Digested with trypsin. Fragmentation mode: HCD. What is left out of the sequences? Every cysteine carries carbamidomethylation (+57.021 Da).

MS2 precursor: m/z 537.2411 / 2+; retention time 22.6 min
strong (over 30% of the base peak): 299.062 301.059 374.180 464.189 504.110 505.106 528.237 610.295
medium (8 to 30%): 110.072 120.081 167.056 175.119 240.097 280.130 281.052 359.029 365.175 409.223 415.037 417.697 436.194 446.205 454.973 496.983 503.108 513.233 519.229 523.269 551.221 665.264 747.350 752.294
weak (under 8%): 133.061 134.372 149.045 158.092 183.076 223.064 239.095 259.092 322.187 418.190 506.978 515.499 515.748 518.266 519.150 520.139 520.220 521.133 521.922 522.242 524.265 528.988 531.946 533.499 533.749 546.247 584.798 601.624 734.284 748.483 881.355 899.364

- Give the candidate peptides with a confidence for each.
  [-17.0265]-QAGSHSNSFR, very high

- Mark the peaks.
  110.072,imm H
120.081,imm F
158.092,y1-NH3
175.119,y1
183.076,b2
240.097,b3
322.187,y2
365.175,y6-H2O²⁺
374.180,y6²⁺
409.223,y3
417.697,y7²⁺
436.194,a5
446.205,y8²⁺
464.189,b5
528.237,parent-H2O²⁺
551.221,b6
610.295,y5
665.264,b7
734.284,b8-H2O
747.350,y6
752.294,b8
881.355,b9-H2O
899.364,b9

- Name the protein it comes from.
  Receptor-type tyrosine-protein phosphatase alpha (PTPRA, P18433), residues 182 to 191.

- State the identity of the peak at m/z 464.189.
  Peak at m/z 464.189, assigned b5: the first 5 residues (QAGSH), charge 1+.

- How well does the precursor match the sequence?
  By calculation the m/z is 537.2416, which means an error of -0.9 ppm.

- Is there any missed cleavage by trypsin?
  No.